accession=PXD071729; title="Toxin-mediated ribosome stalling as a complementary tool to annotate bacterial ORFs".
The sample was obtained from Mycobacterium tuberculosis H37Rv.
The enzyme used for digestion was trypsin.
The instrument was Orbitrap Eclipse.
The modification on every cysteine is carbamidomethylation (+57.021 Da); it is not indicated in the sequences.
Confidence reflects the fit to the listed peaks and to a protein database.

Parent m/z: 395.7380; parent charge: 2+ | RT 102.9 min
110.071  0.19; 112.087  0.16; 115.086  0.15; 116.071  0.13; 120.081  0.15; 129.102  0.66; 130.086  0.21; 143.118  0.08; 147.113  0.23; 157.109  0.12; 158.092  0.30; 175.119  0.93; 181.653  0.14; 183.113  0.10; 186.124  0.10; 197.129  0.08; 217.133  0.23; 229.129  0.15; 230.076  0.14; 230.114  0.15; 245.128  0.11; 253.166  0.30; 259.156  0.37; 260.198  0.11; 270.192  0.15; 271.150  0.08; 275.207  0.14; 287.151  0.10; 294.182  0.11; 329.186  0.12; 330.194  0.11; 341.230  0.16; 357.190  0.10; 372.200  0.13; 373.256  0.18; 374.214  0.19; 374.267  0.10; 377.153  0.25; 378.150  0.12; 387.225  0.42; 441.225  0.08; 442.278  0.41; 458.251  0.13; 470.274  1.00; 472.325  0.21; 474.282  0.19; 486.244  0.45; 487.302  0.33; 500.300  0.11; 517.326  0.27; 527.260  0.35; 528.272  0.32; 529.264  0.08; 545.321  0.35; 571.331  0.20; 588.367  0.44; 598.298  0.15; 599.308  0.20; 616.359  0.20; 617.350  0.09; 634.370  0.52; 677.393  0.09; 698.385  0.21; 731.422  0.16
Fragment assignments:
| m/z | ion |
|---|---|
| 175.119 | y1 +R |
| 374.214 | y4 +GAA |
| 487.302 | y5 +L |
| 634.370 | y6 +F |
| 474.282 | b4 |
| 545.321 | b5 +A |
| 616.359 | b6 +A |
| 157.109 | y1-H2O |
| 158.092 | y1-NH3 |
| 229.129 | y2-NH3 |
| 357.190 | y4-NH3 |
| 470.274 | y5-NH3 |
| 617.350 | y6-NH3 |
| 287.151 | b2-NH3 |
| 517.326 | a5 |
| 588.367 | a6 |
| 387.225 | parent-NH3^2 |
| 112.087 | imm. R-NH3 |
| 120.081 | imm. F |
Call: RFLGAAR
Estimated confidence: 0.99
Modified residues: none
Elemental formula: C35H59N13O8
Calculated mass: 789.4610 Da
Error: +0.6 ppm
Species: Mycobacterium tuberculosis
Observed mass: 789.461 Da
Residues whose order the peaks leave open: none
Further peaks fit a co-eluting peptide: RGTPDAIVVVR, charge 3, m/z 394.90; its peaks: y3 373.256, y4 472.325, b5 527.260, b6 598.298